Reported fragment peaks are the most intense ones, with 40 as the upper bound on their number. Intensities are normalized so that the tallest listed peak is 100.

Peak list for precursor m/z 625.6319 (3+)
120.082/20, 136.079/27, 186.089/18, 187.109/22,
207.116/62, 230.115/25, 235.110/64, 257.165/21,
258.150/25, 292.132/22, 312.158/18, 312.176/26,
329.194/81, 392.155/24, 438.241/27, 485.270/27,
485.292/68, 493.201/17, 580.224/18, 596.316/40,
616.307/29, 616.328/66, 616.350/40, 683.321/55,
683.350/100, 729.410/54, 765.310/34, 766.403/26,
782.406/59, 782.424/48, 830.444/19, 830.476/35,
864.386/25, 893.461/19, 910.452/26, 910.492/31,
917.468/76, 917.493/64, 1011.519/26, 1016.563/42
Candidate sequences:
1. NASTFEDVTQVSSAYQK | high
Calculated monoisotopic mass: 1873.8694 Da; Share of listed intensity explained: 31%; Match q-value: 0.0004; From protein: Src substrate cortactin (CTTN, Q14247); Position in protein: 320-336; Organism: Homo sapiens; Neutral mass: 1873.874 Da
Ion assignments: 120.08 imm. F; 136.08 imm. Y; 186.09 b2; 257.17 y2-H2O; 258.15 y2-NH3; 438.24 y3; 596.32 y5; 683.35 y6; 765.31 b7; 782.41 y7; 864.39 b8; 893.46 y8-NH3; 910.45 y8; 1011.52 y9

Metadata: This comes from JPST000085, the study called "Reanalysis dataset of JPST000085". The sample was sourced from Homo sapiens. Digest: trypsin. Acquired on TripleTOF 5600.